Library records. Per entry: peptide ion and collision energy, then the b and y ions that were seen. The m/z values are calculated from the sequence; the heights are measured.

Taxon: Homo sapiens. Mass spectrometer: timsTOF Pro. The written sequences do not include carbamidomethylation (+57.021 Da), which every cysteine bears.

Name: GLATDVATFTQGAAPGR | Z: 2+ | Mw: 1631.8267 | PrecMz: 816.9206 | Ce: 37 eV
<peak mz="329.193" i="57.81"/> [y3] <peak mz="343.198" i="35.94"/> [b4] <peak mz="400.230" i="25.00"/> [y4] <peak mz="458.225" i="7.81"/> [b5] <peak mz="471.267" i="39.45"/> [y5] <peak mz="528.289" i="41.02"/> [y6]
<peak mz="557.293" i="15.23"/> [b6] <peak mz="628.330" i="29.69"/> [b7] <peak mz="656.347" i="21.48"/> [y7] <peak mz="729.378" i="35.16"/> [b8] <peak mz="757.395" i="31.25"/> [y8] <peak mz="876.446" i="74.61"/> [b9]
<peak mz="904.464" i="31.64"/> [y9] <peak mz="1005.511" i="100.00"/> [y10] <peak mz="1076.548" i="30.08"/> [y11] <peak mz="1105.552" i="35.16"/> [b11] <peak mz="1162.574" i="9.77"/> [b12] <peak mz="1175.617" i="21.48"/> [y12]
<peak mz="1233.611" i="30.08"/> [b13] <peak mz="1290.644" i="38.67"/> [y13] <peak mz="1304.648" i="31.25"/> [b14] <peak mz="1391.691" i="17.97"/> [y14]
//

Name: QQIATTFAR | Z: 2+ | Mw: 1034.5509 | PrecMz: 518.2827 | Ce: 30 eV
<peak mz="393.224" i="57.71"/> [y3] <peak mz="494.272" i="33.76"/> [y4] <peak mz="595.320" i="28.20"/> [y5] <peak mz="666.357" i="67.24"/> [y6] <peak mz="779.441" i="100.00"/> [y7] <peak mz="907.500" i="23.94"/> [y8]
//

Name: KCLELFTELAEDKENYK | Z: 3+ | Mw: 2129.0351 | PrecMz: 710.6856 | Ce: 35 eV
<peak mz="289.133" i="71.73"/> [b2] <peak mz="402.217" i="67.09"/> [b3] <peak mz="424.219" i="77.64"/> [y3] <peak mz="498.735" i="48.68"/> [y8++] <peak mz="511.255" i="40.14"/> [b8++] <peak mz="531.260" i="33.54"/> [b4]
<peak mz="553.262" i="58.54"/> [y4] <peak mz="555.277" i="78.27"/> [y9++] <peak mz="644.344" i="94.73"/> [b5] <peak mz="670.322" i="23.68"/> [y11++] <peak mz="681.357" i="39.48"/> [y5] <peak mz="743.857" i="5.92"/> [y12++]
<peak mz="789.398" i="93.41"/> [b13++] <peak mz="791.412" i="44.73"/> [b6] <peak mz="796.384" i="76.95"/> [y6] <peak mz="800.399" i="32.23"/> [y13++] <peak mz="853.919" i="28.30"/> [b14++] <peak mz="864.920" i="44.07"/> [y14++]
<peak mz="892.460" i="39.48"/> [b7] <peak mz="921.462" i="47.36"/> [y15++] <peak mz="925.426" i="100.00"/> [y7] <peak mz="996.463" i="84.23"/> [y8] <peak mz="1001.477" i="70.41"/> [y16++] <peak mz="1021.502" i="45.39"/> [b8]
<peak mz="1109.547" i="36.84"/> [y9] <peak mz="1134.586" i="21.72"/> [b9] <peak mz="1205.623" i="30.93"/> [b10] <peak mz="1339.638" i="53.96"/> [y11] <peak mz="1449.693" i="31.57"/> [b12] <peak mz="1577.788" i="46.70"/> [b13]
//

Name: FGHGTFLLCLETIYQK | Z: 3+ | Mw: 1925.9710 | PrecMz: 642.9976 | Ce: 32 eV
<peak mz="275.171" i="61.18"/> [y2] <peak mz="324.150" i="66.21"/> [b6++] <peak mz="342.156" i="38.35"/> [b3] <peak mz="399.178" i="33.33"/> [b4] <peak mz="438.235" i="42.92"/> [y3] <peak mz="500.225" i="20.54"/> [b5]
<peak mz="517.250" i="80.37"/> [b9++] <peak mz="527.766" i="44.29"/> [y8++] <peak mz="551.319" i="36.08"/> [y4] <peak mz="647.294" i="15.98"/> [b6] <peak mz="652.366" i="42.46"/> [y5] <peak mz="714.384" i="30.13"/> [y11++]
<peak mz="760.378" i="100.00"/> [b7] <peak mz="781.409" i="59.38"/> [y6] <peak mz="873.462" i="44.29"/> [b8] <peak mz="894.493" i="44.29"/> [y7] <peak mz="1033.492" i="34.25"/> [b9] <peak mz="1054.524" i="41.09"/> [y8]
<peak mz="1146.576" i="22.38"/> [b10] <peak mz="1167.608" i="44.29"/> [y9] <peak mz="1275.619" i="21.92"/> [b11]
//

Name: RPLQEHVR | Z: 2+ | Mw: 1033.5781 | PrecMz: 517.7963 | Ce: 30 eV
<peak mz="411.246" i="56.15"/> [y3] <peak mz="495.304" i="26.03"/> [b4] <peak mz="624.346" i="100.00"/> [b5] <peak mz="668.347" i="52.05"/> [y5] <peak mz="761.405" i="45.90"/> [b6] <peak mz="781.432" i="60.94"/> [y6]
<peak mz="860.474" i="47.95"/> [b7] <peak mz="878.484" i="36.30"/> [y7]
//

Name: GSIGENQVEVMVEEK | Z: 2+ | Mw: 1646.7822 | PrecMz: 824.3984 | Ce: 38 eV
<peak mz="635.307" i="60.84"/> [y5] <peak mz="686.310" i="25.00"/> [b7] <peak mz="734.375" i="49.17"/> [y6] <peak mz="863.418" i="55.81"/> [y7] <peak mz="914.421" i="8.33"/> [b9] <peak mz="962.486" i="49.17"/> [y8]
<peak mz="1090.545" i="100.00"/> [y9] <peak mz="1204.588" i="47.51"/> [y10] <peak mz="1333.630" i="61.67"/> [y11]
//

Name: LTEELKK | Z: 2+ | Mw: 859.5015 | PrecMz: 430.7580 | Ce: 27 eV
<peak mz="215.139" i="15.39"/> [b2] <peak mz="275.208" i="11.35"/> [y2] <peak mz="388.292" i="8.76"/> [y3] <peak mz="473.224" i="16.17"/> [b4] <peak mz="517.334" i="22.81"/> [y4] <peak mz="586.308" i="9.89"/> [b5]
<peak mz="646.377" i="69.19"/> [y5] <peak mz="714.403" i="8.76"/> [b6] <peak mz="747.425" i="100.00"/> [y6]
//

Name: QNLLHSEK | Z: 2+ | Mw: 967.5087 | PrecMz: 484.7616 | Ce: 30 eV
<peak mz="243.109" i="81.84"/> [b2] <peak mz="363.187" i="46.85"/> [y3] <peak mz="500.246" i="30.08"/> [y4] <peak mz="606.336" i="44.75"/> [b5] <peak mz="613.330" i="60.16"/> [y5] <peak mz="726.414" i="100.00"/> [y6]
<peak mz="840.457" i="6.29"/> [y7]
//